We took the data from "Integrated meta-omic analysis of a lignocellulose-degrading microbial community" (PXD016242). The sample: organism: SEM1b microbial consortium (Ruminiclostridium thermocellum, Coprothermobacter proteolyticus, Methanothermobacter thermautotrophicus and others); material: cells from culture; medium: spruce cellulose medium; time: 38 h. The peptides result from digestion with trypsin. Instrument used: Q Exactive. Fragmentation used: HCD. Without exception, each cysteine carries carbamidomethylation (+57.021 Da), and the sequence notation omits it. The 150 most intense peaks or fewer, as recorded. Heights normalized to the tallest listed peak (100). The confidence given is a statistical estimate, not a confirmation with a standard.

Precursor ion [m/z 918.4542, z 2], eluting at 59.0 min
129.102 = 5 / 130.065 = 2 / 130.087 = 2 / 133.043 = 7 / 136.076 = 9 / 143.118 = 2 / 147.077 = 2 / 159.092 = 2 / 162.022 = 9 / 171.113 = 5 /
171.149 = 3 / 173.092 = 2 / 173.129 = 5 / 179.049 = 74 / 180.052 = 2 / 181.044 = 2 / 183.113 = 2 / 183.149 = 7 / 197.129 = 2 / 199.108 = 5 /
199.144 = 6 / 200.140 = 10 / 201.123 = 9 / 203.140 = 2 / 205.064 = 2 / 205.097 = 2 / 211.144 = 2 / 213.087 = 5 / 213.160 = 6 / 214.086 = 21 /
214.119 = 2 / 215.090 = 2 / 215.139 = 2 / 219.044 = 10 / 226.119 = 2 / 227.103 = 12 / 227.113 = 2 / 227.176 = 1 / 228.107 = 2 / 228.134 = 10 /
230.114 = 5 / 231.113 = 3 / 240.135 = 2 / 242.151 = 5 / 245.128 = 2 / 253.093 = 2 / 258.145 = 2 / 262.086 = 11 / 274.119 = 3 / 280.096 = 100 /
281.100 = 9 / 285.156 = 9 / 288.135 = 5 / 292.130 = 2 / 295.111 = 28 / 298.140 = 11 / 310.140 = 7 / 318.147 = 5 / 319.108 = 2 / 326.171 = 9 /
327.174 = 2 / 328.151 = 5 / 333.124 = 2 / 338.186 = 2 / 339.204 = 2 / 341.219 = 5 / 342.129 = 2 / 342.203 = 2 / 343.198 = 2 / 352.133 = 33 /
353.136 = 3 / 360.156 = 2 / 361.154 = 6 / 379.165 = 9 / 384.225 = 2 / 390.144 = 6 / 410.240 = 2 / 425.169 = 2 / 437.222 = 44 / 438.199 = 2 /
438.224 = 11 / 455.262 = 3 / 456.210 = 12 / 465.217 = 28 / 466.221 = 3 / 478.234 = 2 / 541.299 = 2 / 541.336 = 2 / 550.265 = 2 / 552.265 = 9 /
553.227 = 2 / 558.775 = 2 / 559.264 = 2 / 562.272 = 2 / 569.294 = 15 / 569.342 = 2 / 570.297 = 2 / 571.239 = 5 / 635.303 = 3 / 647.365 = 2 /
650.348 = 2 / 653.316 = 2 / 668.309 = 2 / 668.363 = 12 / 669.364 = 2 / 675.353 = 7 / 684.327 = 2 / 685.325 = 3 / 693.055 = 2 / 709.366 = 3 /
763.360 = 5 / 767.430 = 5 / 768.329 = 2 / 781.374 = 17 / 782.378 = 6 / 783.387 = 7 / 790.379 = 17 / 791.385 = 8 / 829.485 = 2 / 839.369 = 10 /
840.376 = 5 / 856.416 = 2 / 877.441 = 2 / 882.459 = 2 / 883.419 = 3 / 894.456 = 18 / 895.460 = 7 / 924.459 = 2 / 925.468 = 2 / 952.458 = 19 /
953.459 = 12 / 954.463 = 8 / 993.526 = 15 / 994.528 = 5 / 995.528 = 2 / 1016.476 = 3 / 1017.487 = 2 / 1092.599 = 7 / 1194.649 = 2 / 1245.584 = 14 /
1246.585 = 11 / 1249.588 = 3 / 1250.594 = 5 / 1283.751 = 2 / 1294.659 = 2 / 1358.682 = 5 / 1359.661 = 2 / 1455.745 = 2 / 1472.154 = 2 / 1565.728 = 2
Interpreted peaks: y1 179.05 | y2 280.10 | y3 379.17 | y4 478.23 | b2 295.11 | b3 352.13 | b4 465.22 | b5 562.27 | b6 675.35 | b7 790.38 | b9 1016.48 | b11 1245.58 | y2-H2O 262.09 | y3-H2O 361.15 | b2-CH4SO 231.11 | b3-CH4SO 288.14 | a4 437.22 | internal-GI-CO 143.12 | internal-GI 171.11 | internal-VV-CO 171.15 | internal-VT-CO 173.13 | internal-VT-H2O 183.11 | internal-IP-CO 183.15 | internal-PE-CO 199.11 | internal-VV 199.14 | internal-VT 201.12 | internal-M[Oxidation]G 205.06 | internal-IP 211.14 | internal-DP 213.09 | internal-IV 213.16 | internal-PE 227.10 | internal-TQ 230.11 | internal-QI 242.15 | internal-PET-H2O 310.14 | internal-M[Oxidation]GI 318.15 | internal-PID 326.17 | internal-PET 328.15 | internal-QIV 341.22 | internal-DPE 342.13 | internal-TQI 343.20 | internal-PETQ 456.21 | internal-PIDPE 552.27 | internal-PETQI 569.29 | internal-PIDPET 653.32 | internal-PETQIV 668.36 | imm(C(cam)) 133.04 | y1 iso1 180.05 | internal-PE iso1 228.11 | y2 iso1 281.10 | internal-PID iso1 327.17 | b3 iso1 353.14 | a4 iso1 438.22 | b4 iso1 466.22 | internal-PETQI iso1 570.30 | internal-PETQIV iso1 669.36 | b7 iso1 791.39 | b9 iso1 1017.49 | b11 iso1 1246.59
ID: FM[Oxidation]GIPIDPETQIVVTC
Certainty: 99%
Alternatives: none in contention
Modified residues: oxidation on M2 | Molecular formula: C81H130N18O26S2 | Monoisotopic mass: 1834.8845 Da | Mass error: +5.1 ppm | Cleavages seen: 12 of 15 | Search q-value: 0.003 | Measured neutral mass: 1834.894 Da | Specificity: one end was not made by the enzyme